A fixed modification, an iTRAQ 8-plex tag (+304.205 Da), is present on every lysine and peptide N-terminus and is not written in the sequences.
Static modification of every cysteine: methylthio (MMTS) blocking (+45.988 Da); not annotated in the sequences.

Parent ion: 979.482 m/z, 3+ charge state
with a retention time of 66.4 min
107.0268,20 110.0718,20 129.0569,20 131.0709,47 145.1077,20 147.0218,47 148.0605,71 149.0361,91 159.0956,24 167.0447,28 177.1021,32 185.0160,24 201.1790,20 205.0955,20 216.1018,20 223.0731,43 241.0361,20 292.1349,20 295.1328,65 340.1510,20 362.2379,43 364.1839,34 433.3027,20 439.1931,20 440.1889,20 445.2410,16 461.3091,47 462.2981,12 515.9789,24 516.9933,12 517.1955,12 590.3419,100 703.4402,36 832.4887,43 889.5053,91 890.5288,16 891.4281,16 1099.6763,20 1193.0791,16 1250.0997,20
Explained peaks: y1 +E = 148.0605; y2 +F = 295.1328; y4 +SG = 439.1931; y8 = 891.4281; b1 +G = 362.2379; b2 +V = 461.3091; b3 +E = 590.3419; b4 +I = 703.4402; b5 +E = 832.4887; b6 +G = 889.5053; int(SGF) = 292.1349; Imm-H = 110.0718; Imm-W = 159.0956
Rank 1: GVEIEGPLSTETNWDIAHMISGFE
Conf.: 0.90
Mods: only the fixed ones; Molecular formula: C123[13C]7H198N31[15N]O43S; Matched intensity: 46%; Bonds covered: 10 of 23; Protein match: Proteasome subunit beta type-4 (PSMB4, P28070); Protein positions: 241-264; Organism: Homo sapiens

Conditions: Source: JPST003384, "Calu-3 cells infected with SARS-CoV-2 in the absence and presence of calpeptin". Sample source (organism): Homo sapiens. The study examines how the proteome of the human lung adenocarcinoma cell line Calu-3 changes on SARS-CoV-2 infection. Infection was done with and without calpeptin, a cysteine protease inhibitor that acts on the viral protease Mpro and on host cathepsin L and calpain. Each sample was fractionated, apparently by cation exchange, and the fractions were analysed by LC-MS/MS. Protein digestion was performed with trypsin. The data come from TripleTOF 5600.